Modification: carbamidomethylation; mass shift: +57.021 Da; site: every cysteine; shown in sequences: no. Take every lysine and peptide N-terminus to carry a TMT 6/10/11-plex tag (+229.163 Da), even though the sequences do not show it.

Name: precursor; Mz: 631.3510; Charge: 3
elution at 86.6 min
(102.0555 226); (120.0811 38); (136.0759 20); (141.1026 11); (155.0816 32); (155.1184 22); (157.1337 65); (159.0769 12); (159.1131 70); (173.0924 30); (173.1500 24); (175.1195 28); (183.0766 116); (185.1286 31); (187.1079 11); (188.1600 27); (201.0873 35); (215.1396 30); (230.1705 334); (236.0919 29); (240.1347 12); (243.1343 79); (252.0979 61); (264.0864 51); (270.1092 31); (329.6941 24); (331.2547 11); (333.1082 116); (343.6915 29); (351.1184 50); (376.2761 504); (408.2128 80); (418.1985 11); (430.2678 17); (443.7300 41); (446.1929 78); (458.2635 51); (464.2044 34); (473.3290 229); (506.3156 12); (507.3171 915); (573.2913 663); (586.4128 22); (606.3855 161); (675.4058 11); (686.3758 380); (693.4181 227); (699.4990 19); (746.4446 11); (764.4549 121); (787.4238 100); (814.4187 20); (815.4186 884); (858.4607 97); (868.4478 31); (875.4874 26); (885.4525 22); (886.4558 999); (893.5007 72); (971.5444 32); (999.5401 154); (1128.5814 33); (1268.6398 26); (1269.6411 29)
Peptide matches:
#1 PMDIEAIEASVMK (near certain, 99%)
Molecular formula: C77[13C]8H144N16[15N]2O25S2 | Explained intensity: 85% | Backbone bonds with an ion: 11 of 12 | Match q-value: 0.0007 | Protein: Pyruvate dehydrogenase E1 component subunit beta, mitochondrial (Pdhb, Q9D051) | Position in protein: 273-285 | Protein's organism: Mus musculus
Interpreted peaks: 102.0555 [immonium E], 157.1337 [int AI-CO], 159.0769 [int AS], 159.1131 [int SV-CO], 173.0924 [int EA-CO], 183.0766 [int EA-H2O], 185.1286 [int AI], 187.1079 [int SV], 201.0873 [int EA], 215.1396 [int IE-CO], 230.1705 [intact tag], 243.1343 [int IE], 376.2761 [y1], 430.2678 [a2], 458.2635 [b2], 507.3171 [y2], 573.2913 [b3], 606.3855 [y3], 675.4058 [y4-H2O], 686.3758 [b4], 693.4181 [y4], 746.4446 [y5-H2O], 764.4549 [y5], 787.4238 [a5], 815.4186 [b5], 858.4607 [a6], 868.4478 [b6-H2O], 875.4874 [y6-H2O], 886.4558 [b6], 893.5007 [y6], 971.5444 [a7], 999.5401 [b7], 1128.5814 [b8], 1268.6398 [b10-H2O], 1269.6411 [b10-H2O isotope]

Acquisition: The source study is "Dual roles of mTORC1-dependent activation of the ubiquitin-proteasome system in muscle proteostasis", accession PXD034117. Organism: Mus musculus. The sample: material: skeletal muscle. Protease used: trypsin. Data acquired on Q Exactive HF.